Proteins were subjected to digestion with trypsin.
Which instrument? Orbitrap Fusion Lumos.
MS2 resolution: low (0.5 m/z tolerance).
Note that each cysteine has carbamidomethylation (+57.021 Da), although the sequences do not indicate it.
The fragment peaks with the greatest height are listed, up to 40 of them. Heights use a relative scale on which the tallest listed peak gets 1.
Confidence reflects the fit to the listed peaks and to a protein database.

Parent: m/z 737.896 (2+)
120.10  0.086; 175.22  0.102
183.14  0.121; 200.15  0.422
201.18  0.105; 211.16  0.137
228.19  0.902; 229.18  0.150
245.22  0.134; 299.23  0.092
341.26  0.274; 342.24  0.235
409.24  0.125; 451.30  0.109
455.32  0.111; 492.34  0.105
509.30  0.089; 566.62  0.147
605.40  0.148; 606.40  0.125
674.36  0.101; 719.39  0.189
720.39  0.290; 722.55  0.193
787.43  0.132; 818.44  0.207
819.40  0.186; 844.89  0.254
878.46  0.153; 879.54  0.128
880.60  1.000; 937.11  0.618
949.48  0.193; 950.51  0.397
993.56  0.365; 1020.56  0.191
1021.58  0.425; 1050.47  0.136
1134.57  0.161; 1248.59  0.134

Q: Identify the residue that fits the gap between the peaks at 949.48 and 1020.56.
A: The residue mass of alanine (A) is 71.04, which matches the gap of 71.08.

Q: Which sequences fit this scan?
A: NLNLAMVNPVFSR, near certain, 99%

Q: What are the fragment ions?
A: 120.10 = Imm-F | 175.22 = y1 | 200.15 = a2 | 211.16 = b2-NH3 | 228.19 = b2 | 245.22 = y2-NH3 | 342.24 = b3 | 409.24 = y3 | 455.32 = b4 | 509.30 = b5-NH3 | 605.40 = y5 | 719.39 = y6 | 818.44 = y7 | 949.48 = y8 | 950.51 = b9-NH3 | 1020.56 = y9

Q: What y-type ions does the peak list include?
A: y1, y3, y5, y6, y7, y8 and y9.

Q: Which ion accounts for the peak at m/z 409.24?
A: The ion y3 gives the peak at m/z 409.24; it corresponds to the last 3 residues (FSR), charge 1+.

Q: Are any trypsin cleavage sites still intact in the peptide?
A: None.

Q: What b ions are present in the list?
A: b2, b3 and b4.